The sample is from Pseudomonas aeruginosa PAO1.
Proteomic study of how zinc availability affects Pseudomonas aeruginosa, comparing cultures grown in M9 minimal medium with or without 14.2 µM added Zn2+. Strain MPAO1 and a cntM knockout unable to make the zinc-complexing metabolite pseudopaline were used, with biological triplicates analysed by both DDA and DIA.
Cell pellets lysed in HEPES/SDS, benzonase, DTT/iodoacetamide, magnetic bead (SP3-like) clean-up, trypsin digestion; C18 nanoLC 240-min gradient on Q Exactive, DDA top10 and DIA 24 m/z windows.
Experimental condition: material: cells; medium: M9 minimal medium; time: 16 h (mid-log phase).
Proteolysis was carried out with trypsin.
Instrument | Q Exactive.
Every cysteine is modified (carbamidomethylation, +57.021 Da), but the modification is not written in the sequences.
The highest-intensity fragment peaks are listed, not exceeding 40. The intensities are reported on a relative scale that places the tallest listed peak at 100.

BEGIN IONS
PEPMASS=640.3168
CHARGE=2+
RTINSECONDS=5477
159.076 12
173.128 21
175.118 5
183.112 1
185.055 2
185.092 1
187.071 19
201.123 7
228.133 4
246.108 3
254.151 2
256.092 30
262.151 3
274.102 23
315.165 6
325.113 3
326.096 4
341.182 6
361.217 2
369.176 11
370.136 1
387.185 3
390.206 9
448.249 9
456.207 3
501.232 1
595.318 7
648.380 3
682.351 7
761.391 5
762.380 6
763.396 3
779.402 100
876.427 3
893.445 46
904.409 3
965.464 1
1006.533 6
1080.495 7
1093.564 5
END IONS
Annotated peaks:
175.118 → y1
262.151 → y2
361.217 → y3
448.249 → y4
595.318 → y5
682.351 → y6
779.402 → y7
390.206 → y7^2
893.445 → y8
1006.533 → y9
1093.564 → y10
187.071 → b2
274.102 → b3
387.185 → b4
501.232 → b5
761.391 → y7-H2O
762.380 → y7-NH3
876.427 → y8-NH3
256.092 → b3-H2O
369.176 → b4-H2O
159.076 → a2
246.108 → a3
173.128 → internal SL-CO
183.112 → internal SL-H2O
185.092 → internal PS
201.123 → internal SL
228.133 → internal LN
315.165 → internal SLN
Candidate sequences: {"DASLNPSFSVSR": 0.99}
Calculated monoisotopic mass: 1278.6204 Da; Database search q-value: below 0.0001; Protein: Probable permease of ABC sugar transporter (PA3188, Q9HZ50); Position in protein: 3-14; Organism: Pseudomonas aeruginosa; Measured neutral mass: 1278.619 Da